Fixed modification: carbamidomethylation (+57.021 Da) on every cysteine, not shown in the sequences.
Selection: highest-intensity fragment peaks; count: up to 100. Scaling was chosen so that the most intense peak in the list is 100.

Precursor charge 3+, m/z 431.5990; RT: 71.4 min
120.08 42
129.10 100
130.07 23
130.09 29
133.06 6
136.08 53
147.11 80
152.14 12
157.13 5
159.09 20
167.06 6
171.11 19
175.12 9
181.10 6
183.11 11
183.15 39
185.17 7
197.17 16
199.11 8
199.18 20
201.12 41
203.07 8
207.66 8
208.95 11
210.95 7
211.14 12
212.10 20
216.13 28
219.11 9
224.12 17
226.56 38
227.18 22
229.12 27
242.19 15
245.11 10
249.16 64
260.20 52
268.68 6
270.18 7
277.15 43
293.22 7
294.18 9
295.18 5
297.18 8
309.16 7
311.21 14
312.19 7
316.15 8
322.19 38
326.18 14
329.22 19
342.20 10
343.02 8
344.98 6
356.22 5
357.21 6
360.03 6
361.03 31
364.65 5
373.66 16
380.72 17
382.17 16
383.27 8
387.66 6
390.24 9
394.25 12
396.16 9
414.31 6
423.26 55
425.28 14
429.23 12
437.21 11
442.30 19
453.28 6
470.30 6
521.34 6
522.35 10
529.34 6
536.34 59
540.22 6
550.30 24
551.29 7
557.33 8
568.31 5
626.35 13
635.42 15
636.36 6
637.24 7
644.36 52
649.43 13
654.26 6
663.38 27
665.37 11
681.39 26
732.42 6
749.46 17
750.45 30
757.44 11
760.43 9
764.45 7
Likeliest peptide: SKLLSDILYIK (tentative, 50%) or SKLISDILYIK (tentative, 50%)
The I/L forms fit the peaks equally well.
Neutral mass: 1291.775 Da
Fragment annotation for the leading candidate:
- 129.10: y1-H2O+
- 130.09: y1-NH3+
- 136.08: imm Y
- 147.11: y1+
- 199.11: b2-NH3+
- 216.13: b2+
- 242.19: y2-H2O+
- 260.20: y2+
- 268.68: y4++
- 311.21: b3-H2O+
- 312.19: b3-NH3+
- 316.15: internal-LSD
- 329.22: b3+
- 342.20: internal-DIL
- 390.24: internal-ILY
- 414.31: a4+
- 423.26: y3+
- 425.28: b4-NH3+
- 429.23: internal-LLSD
- 442.30: b4+
- 529.34: b5+
- 536.34: y4+
- 626.35: b6-H2O+
- 644.36: b6+
- 649.43: y5+
- 757.44: b7+
- 764.45: y6+

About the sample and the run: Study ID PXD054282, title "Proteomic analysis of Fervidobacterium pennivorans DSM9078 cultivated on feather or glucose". Sample species: Fervidobacterium pennivorans DSM 9078. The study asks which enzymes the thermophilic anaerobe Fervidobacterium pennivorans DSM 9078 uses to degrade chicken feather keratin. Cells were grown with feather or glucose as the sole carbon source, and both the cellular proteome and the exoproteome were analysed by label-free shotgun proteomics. Sample details: strain: DSM 9078; genome: CP003260. Proteolytic enzyme: trypsin. Acquisition was done on Orbitrap Exploris 480.